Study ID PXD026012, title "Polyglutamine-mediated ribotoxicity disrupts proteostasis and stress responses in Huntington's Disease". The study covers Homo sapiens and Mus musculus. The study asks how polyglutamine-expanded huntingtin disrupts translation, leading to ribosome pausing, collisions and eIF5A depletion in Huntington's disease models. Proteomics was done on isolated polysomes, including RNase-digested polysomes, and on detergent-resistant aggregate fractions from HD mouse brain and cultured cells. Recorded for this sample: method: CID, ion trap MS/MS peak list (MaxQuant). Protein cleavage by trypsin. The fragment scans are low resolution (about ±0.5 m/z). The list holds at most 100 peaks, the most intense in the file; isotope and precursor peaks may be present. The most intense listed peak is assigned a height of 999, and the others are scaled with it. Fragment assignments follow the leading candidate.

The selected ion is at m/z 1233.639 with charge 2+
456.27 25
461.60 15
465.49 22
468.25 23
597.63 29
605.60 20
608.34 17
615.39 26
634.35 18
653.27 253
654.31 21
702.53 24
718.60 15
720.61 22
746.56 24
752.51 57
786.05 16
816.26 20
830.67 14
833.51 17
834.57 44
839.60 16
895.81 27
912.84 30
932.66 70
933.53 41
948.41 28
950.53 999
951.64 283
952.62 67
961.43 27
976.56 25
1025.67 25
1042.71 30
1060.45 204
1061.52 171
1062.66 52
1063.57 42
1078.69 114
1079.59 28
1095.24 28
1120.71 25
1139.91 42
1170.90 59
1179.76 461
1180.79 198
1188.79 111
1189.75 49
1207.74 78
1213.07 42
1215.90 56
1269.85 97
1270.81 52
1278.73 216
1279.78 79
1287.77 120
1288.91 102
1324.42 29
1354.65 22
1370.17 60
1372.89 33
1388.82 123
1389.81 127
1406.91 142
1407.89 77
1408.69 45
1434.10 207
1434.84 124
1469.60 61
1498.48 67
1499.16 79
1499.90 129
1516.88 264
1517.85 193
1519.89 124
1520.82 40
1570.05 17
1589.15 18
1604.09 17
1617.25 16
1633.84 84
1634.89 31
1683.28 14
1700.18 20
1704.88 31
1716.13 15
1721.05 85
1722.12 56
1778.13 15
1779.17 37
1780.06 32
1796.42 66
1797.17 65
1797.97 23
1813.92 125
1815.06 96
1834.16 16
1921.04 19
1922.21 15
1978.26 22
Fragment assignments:
| m/z | ion |
|---|---|
| 653.27 | y5 |
| 752.51 | y6 |
| 950.53 | y8 |
| 1078.69 | y9 |
| 1179.76 | y10 |
| 1278.73 | y11 |
| 1406.91 | y12 |
| 1519.89 | y13 |
| 1633.84 | y14 |
| 1721.05 | y15 |
| 1978.26 | y18 |
| 1120.71 | y20²⁺ |
| 746.56 | b7 |
| 833.51 | b8 |
| 1060.45 | b10 |
| 1188.79 | b11 |
| 1287.77 | b12 |
| 1388.82 | b13 |
| 1516.88 | b14 |
| 1813.92 | b17 |
| 932.66 | y8-H2O |
| 1389.81 | y12-NH3 |
| 615.39 | b6-H2O |
| 1042.71 | b10-H2O |
| 1269.85 | b12-H2O |
| 1499.90 | b14-NH3 |
| 654.31 | y5 13C |
| 951.64 | y8 13C |
| 1061.52 | b10 13C |
| 1079.59 | y9 13C |
| 1180.79 | y10 13C |
| 1189.75 | b11 13C |
| 1279.78 | y11 13C |
| 1288.91 | b12 13C |
| 1407.89 | y12 13C |
| 1517.85 | b14 13C |
| 1520.82 | y13 13C |
| 1634.89 | y14 13C |
| 1722.12 | y15 13C |
| 1815.06 | b17 13C |
Assignment: LLDFGSLSNLQVTQPTVGM[Carbamidomethyl]NFK, probability 0.65; alternatively LLDFGSLSNLQVTQPTVGMNFK[Carbamidomethyl], probability 0.05
Same sequence; the site is what is uncertain.
Neutral mass: 2465.263 Da